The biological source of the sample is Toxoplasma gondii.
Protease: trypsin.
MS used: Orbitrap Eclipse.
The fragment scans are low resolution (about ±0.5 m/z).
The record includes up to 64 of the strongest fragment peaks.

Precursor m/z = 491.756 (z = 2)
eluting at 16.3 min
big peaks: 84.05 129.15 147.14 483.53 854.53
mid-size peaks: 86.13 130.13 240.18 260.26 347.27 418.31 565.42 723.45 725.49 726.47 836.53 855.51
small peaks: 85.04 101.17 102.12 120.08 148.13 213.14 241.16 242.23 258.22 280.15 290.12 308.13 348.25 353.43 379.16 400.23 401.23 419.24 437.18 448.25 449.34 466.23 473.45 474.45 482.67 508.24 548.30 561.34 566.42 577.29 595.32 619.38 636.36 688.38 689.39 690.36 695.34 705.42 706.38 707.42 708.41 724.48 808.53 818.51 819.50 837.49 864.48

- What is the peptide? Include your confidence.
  {"KEC(+57.02)FASLK": "very high, 99%"}

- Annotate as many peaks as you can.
  129.15,y1-H2O
854.53,y7
147.14,y1
725.49,y6
86.13,Imm-L/I
855.51,y7 isotope
723.45,b6
726.47,y6 isotope
347.27,y3
565.42,y5
836.53,b7
418.31,b3 or y4
240.18,b2-H2O
260.26,y2
705.42,b6-H2O
636.36,b5
808.53,a7
724.48,b6 isotope
101.17,a1
566.42,y5 isotope
619.38,b5-NH3
401.23,b3-NH3
258.22,b2
818.51,b7-H2O
548.30,b4-NH3
400.23,b3-H2O

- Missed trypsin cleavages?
  The missed-cleavage count is 1, with no cut after K1.

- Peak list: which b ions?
  b2, b5, b6 and b7.